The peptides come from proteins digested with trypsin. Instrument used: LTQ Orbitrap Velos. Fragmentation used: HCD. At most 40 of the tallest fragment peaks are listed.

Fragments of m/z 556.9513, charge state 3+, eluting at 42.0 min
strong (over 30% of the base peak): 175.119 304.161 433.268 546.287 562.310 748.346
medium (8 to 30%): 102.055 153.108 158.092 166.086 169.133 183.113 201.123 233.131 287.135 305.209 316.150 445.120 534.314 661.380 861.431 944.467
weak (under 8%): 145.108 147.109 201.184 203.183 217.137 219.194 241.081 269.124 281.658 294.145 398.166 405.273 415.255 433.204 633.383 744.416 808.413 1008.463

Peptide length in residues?
11 residues long.

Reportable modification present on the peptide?
Yes, it carries an iTRAQ 8-plex tag on the N-terminus and oxidation on M4.

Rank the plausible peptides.
(itraq8)-QEVM(ox)ISDLEER
How sure: 0.99

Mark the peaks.
Imm-E at 102.055, y1-NH3 at 158.092, y1 at 175.119, int. IS-H2O at 183.113, int. IS at 201.123, y2-NH3 at 287.135, y2 at 304.161, cleaved tag at 305.209, int. ISD at 316.150, a1 at 405.273, y3 at 433.204, b1 at 433.268, a2 at 534.314, y4 at 546.287, b2 at 562.310, a3 at 633.383, b3 at 661.380, b4-CH4SO at 744.416, y6 at 748.346, b4 at 808.413, y7 at 861.431, y8-CH4SO at 944.467, y8 at 1008.463

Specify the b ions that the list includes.
b1, b2, b3 and b4.

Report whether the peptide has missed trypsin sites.
Missed sites: 0.

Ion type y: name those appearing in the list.
y1, y2, y3, y4, y6, y7 and y8.